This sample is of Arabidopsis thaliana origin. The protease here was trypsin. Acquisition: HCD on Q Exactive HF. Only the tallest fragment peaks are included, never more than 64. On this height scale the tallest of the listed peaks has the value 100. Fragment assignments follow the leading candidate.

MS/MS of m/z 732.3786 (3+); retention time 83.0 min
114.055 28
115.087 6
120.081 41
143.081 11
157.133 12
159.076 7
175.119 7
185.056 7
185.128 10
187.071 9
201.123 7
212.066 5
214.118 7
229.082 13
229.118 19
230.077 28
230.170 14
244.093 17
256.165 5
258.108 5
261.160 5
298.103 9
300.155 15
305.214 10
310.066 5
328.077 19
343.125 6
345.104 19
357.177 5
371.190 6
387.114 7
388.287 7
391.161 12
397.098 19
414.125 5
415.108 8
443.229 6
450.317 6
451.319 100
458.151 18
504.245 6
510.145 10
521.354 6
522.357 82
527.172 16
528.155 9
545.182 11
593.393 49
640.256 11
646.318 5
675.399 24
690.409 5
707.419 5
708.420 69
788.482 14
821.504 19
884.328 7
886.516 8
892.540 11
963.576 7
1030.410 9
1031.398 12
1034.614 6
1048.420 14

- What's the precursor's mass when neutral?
  It is 2194.114 Da, since (m/z − 1.00728) × 3 gives that value.

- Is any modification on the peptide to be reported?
  Yes. Reportable: acetylation on the N-terminus and a TMTpro tag on K18.

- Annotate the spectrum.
  y1 (451.319), y2 (522.357), y3 (593.393), y4 (708.420), y5 (821.504), y6 (892.540), y7 (963.576), y8 (1034.614), b1 (114.055), b2 (229.082), b3 (343.125), b4 (458.151), b5 (545.182), b9 (1048.420), y4-H2O (690.409), b5-H2O (527.172), b5-NH3 (528.155), b6-H2O (640.256), b8-NH3 (884.328), b9-H2O (1030.410), b9-NH3 (1031.398), internal AA-CO (115.087), internal AA (143.081), internal LA-CO (157.133), internal DA-CO (159.076), internal LA (185.128), internal DA (187.071), internal SL (201.123), internal AAA (214.118), internal LD (229.118), internal DN (230.077), internal DQ (244.093), internal LAA (256.165), internal DAA (258.108), internal FL (261.160), internal AID (300.155), internal DND (345.104), internal LDQ (357.177), internal AAID (371.190), internal DQF (391.161), internal LDQF (504.245), F immonium (120.081), whole tag (305.214)

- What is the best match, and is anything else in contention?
  [Acetyl]-ADNDSLDQFLAAAIDAAK[TMTpro]
Estimated confidence: 0.99

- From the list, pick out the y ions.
  y1, y2, y3, y4, y5, y6, y7 and y8.

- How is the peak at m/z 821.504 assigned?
  The ion y5 gives the peak at m/z 821.504; it corresponds to the last 5 residues (IDAAK), charge 1+.

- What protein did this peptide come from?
  Inositol-phosphate phosphatase (VTC4, Q9M8S8), residues 2 to 19; number of other genes with the same peptide: 1.